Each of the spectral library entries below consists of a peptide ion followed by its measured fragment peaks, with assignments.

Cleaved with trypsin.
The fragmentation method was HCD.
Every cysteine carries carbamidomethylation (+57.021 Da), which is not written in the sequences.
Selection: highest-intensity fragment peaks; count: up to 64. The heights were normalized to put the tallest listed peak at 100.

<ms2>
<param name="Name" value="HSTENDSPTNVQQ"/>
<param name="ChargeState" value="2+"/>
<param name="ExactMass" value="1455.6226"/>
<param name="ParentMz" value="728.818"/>
<x>1310.5590 1283.0713 1282.5527 1274.5717 1201.5369 1193.5353 1182.5010 1168.5765 1165.4857 1120.5116 1112.5151 1083.4349 1039.4861 1010.9748 969.3936 937.9464 904.7371 904.4012 878.4304 877.9286 856.0536 850.7181 850.3815 850.0472 827.8973 814.3684 801.6935 801.3603 796.7014 796.3642 773.3785 771.2891 753.2762 748.0153 747.6768 747.3431 720.8115 720.3098 693.6602 693.3259 686.3458 684.2555 591.7538 533.2128 455.1885 374.2032 366.1394 348.0704 330.0591 313.1501 306.0488 275.1348 258.1081 257.1239 241.0816 240.0979 228.1341 225.0982 204.0863 186.0759 175.1190 168.0652 163.0600 152.0564</x>
<height>14.3 12.1 10.0 6.4 17.1 10.7 31.1 3.6 4.1 17.9 12.9 13.3 14.8 33.1 6.2 40.6 6.1 3.7 6.2 3.6 3.6 6.4 4.2 5.0 4.3 4.6 7.8 10.7 3.7 4.8 3.9 24.5 7.7 5.0 11.0 13.8 5.2 3.9 8.9 3.9 9.2 9.7 17.2 4.3 3.7 5.2 6.6 3.6 4.5 5.4 6.1 27.4 20.5 29.1 7.8 6.4 4.7 5.6 100.0 23.9 6.1 36.9 5.0 33.6</height>
<annotation>"b12" "" "" "" "" "" "b11" "" "" "" "" "b10" "" "" "b9" "" "" "" "" "" "" "" "" "" "" "" "" "" "" "" "y7" "b7" "b7-H2O" "" "" "" "parent-NH3^2 M+1" "parent-NH3^2" "" "" "y6" "b6" "b11^2" "b10-H2O^2" "b4" "y3" "" "" "" "int(PTN)" "" "y2" "y2-NH3" "y2-H2O" "" "" "" "b2" "" "" "" "" "" ""</annotation>
</ms2>
Confidence: almost certain